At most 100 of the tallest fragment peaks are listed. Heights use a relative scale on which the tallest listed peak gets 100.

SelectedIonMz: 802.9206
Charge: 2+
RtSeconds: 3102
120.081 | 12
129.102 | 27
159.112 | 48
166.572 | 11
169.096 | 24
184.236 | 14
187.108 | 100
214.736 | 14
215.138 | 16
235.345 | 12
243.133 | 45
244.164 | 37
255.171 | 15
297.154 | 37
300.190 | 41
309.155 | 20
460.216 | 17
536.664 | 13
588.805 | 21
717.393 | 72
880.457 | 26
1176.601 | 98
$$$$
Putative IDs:
#1 SVLEPAQYPQTFPK (90%)
Monoisotopic mass: 1603.8246 Da
Backbone bonds with an ion: 6 of 13
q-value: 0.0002
From protein: Cholesterol oxidase (ASPBRDRAFT_204420, A0A1L9URA2)
Organism: Aspergillus brasiliensis
Neutral mass: 1603.827 Da
Order not fixed by the main ion series: S1-V2, P5-Q7, P9-F12, P13-K14
Peak annotations: 120.081 = imm F, 129.102 = y(1)-H2O, 159.112 = a(2), 169.096 = b(2)-H2O, 187.108 = b(2), 215.138 = internal LE-CO, 243.133 = internal LE, 244.164 = y(2), 297.154 = internal PAQ, 300.190 = b(3), 460.216 = internal PAQY, 588.805 = y(10)^2, 717.393 = y(6), 880.457 = y(7), 1176.601 = y(10)

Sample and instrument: Source organism: Aspergillus brasiliensis CBS 101740. Proteins briefly migrated in SDS-PAGE, excised as a single band, cysteines alkylated, trypsin digested; label-free LC-MS/MS on a Q Exactive HF. Experimental condition: strain: CBS 101740; material: conidia; treatment: pulsed light; dose: 1.24 J/cm2. The peptides come from proteins digested with trypsin. The instrument used was Q Exactive HF.